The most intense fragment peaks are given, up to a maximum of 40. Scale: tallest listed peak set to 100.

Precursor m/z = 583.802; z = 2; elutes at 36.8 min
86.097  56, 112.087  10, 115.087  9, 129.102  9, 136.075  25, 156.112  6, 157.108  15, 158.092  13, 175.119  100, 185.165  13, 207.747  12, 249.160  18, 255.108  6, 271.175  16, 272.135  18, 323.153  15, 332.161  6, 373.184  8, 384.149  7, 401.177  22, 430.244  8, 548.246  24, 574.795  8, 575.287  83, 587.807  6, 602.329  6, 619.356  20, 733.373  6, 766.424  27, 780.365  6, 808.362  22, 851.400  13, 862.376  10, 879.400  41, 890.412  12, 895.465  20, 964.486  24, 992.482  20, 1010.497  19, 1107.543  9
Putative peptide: RDEFPYAIR [0.99]
Mods: none; Chemical formula: C53H79N15O15; Calculated mass: 1165.5880 Da; Explained intensity: 86%; Bond coverage: 8 of 8; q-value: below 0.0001; Source protein: Polyribonucleotide nucleotidyltransferase (pnp, A0A9R0UBP2); Organism: Amycolatopsis mediterranei; Observed mass: 1165.589 Da; Residues the ladder does not order: none
What each peak is:
86.097  56 imm. L/I, 112.087  10 imm. R-NH3, 115.087  9 ?, 129.102  9 ?, 136.075  25 imm. Y, 156.112  6 ?, 157.108  15 y1-H2O+, 158.092  13 y1-NH3+, 175.119  100 y1+, 185.165  13 ?, 207.747  12 ?, 249.160  18 ?, 255.108  6 b2-NH3+, 271.175  16 y2-NH3+, 272.135  18 b2+, 323.153  15 b5++, 332.161  6 int(PYA), 373.184  8 a3+, 384.149  7 b3-NH3+, 401.177  22 b3+, 430.244  8 ?, 548.246  24 b4+, 574.795  8 precursor-H2O++, 575.287  83 precursor-NH3++, 587.807  6 ?, 602.329  6 y5-NH3+, 619.356  20 y5+, 733.373  6 ?, 766.424  27 y6+, 780.365  6 a6+, 808.362  22 b6+, 851.400  13 a7+, 862.376  10 b7-NH3+, 879.400  41 b7+, 890.412  12 ?, 895.465  20 y7+, 964.486  24 a8+, 992.482  20 b8+, 1010.497  19 y8+, 1107.543  9 ?

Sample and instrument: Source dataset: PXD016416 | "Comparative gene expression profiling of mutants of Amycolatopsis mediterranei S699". Source species: Amycolatopsis mediterranei S699. Sample conditions: material: cells. Proteins were proteolysed with trypsin. The data come from Q Exactive.